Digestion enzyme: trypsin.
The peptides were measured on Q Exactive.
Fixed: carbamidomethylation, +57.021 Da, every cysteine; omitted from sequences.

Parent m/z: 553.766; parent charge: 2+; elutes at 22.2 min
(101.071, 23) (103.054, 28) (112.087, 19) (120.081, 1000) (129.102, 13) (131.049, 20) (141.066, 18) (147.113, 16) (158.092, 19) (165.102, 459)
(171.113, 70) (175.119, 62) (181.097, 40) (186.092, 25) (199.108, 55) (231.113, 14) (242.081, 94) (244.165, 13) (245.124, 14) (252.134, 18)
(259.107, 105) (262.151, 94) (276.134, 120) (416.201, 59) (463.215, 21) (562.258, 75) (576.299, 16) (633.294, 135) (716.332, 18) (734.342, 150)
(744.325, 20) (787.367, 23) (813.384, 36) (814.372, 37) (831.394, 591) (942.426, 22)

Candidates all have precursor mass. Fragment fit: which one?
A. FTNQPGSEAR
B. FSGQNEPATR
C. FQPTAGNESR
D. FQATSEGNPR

C, i.e. FQPTAGNESR.

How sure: 0.99
Fragment annotation: {"y1 +R": 175.119, "y2 +S": 262.151, "y5 +GNE": 562.258, "y6 +A": 633.294, "y7 +T": 734.342, "y8 +P": 831.394, "y8++": 416.201, "b2 +FQ": 276.134, "b7": 716.332, "y1-NH3": 158.092, "y2-NH3": 245.124, "y8-H2O": 813.384, "y8-NH3": 814.372, "y9-NH3": 942.426, "b2-NH3": 259.107, "internal-PT-CO": 171.113, "internal-PT-H2O": 181.097, "internal-PT": 199.108, "Imm-Q": 101.071, "Imm-R-NH3": 112.087, "Imm-F": 120.081}